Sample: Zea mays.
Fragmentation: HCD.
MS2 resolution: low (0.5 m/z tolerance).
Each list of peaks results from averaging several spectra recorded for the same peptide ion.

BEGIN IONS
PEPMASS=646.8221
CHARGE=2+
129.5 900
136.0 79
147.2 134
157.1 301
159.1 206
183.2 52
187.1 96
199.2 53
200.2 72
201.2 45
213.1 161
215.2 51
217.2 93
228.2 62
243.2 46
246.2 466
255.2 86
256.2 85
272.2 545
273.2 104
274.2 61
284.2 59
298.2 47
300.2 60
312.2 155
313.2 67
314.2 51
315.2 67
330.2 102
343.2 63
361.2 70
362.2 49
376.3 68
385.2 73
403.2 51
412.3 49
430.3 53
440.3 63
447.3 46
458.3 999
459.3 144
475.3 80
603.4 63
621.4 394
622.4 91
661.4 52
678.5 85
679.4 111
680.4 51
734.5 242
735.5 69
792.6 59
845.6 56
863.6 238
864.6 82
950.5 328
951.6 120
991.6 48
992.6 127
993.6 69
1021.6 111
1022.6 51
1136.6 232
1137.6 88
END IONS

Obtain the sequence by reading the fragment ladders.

The neutral mass calculated from the precursor m/z 646.8221 and charge 2+ is 1291.630 Da.

Reading from the C-terminal end, the y series starts at water plus a proton (19.018):
y1 147.2: +128.2 = K/Q
y2 246.2: +99.0 = V
y3 361.2: +115.0 = D
y4 458.3: +97.1 = P
y5 621.4: +163.1 = Y
y6 734.5: +113.1 = L/I
y7 863.6: +129.1 = E
y8 950.5: +86.9 = S
y9 1021.6: +71.1 = A
y10 1136.6: +115.0 = D
From: last y ion; to: whole peptide (MH+); difference: 156.0 = possibly R, or G + V

b series read N-terminus first; origin at a proton (1.007):
b ion 157.1: +156.1 = possibly R, or G + V
b ion 272.2: +115.1 = D
b ion 343.2: +71.0 = A
b ion 430.3: +87.1 = S

What the steps support is [156.1]DASELYPDV(K/Q); they leave the rest open. Leu and Ile weigh the same, so both are written L.

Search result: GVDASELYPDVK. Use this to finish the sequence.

156.1 Da is GV, whose residues add up to 156.090.
Peptide mass: 1291.630 Da (calculated).

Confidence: 99%
Assignments:
y1: 147.2
b2: 157.1
y2-H2O: 228.2
y2: 246.2
b3-NH3: 255.2
b3: 272.2
a4: 315.2
b4: 343.2
y3: 361.2
b5-H2O: 412.3
b5: 430.3
y4-H2O: 440.3
y4: 458.3
y4 M+1: 459.3
y5-H2O: 603.4
y5: 621.4
y5 M+1: 622.4
y6: 734.5
y6 M+1: 735.5
y7-H2O: 845.6
y7: 863.6
y7 M+1: 864.6
y8: 950.5
y8 M+1: 951.6
y9: 1021.6
y9 M+1: 1022.6
y10: 1136.6
y10 M+1: 1137.6